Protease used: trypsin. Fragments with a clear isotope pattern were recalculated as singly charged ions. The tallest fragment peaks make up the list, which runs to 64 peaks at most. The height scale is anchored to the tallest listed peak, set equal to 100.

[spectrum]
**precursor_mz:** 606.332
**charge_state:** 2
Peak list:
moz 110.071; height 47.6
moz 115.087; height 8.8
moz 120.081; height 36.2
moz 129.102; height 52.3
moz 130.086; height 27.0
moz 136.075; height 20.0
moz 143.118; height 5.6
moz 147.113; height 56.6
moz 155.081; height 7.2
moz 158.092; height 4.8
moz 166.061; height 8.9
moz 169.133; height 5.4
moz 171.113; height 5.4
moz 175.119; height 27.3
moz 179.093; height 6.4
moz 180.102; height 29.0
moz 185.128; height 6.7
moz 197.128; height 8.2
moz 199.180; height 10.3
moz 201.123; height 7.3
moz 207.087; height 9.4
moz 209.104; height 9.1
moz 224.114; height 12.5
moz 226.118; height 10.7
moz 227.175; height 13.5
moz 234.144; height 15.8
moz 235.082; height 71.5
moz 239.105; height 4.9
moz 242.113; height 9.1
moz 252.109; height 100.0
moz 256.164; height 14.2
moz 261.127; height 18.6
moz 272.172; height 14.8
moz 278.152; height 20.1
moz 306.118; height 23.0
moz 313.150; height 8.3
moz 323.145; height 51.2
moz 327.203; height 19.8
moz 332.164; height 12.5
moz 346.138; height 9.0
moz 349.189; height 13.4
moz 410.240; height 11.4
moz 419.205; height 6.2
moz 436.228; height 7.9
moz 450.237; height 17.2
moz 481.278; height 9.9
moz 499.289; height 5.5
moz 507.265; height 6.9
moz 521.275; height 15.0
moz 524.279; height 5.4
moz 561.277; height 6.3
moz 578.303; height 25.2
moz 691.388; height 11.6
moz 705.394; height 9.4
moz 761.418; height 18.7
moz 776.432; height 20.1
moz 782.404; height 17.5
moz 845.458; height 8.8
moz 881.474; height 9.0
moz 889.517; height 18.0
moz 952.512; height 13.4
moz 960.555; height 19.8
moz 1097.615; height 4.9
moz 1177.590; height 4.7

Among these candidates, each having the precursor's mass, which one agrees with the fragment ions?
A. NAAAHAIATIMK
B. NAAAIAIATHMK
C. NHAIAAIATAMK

Option C, NHAIAAIATAMK. Matches among the b and y ions: 3 for A, 3 for B and 16 for C.

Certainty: high, 99%
Marked peaks:
- b2, 252.109
- b2-NH3, 235.082
- y1, 147.113
- y1-H2O, 129.102
- b3, 323.145
- imm. H, 110.071
- y1-NH3, 130.086
- b6, 578.303
- b3-NH3, 306.118
- y2, 278.152
- y8, 776.432
- y10, 960.555
- internal-AIAA, 327.203
- y2-NH3, 261.127
- y9, 889.517
- y4, 450.237
- y5, 521.275
- internal-AIA, 256.164
- y3, 349.189
- y3-NH3, 332.164
- a2, 224.114
- b7, 691.388
- y7, 705.394
- internal-HA, 209.104
- b9-H2O, 845.458
- b4, 436.228
- b5, 507.265
- internal-AI, 185.128
- b6-NH3, 561.277
- b4-NH3, 419.205
- y11, 1097.615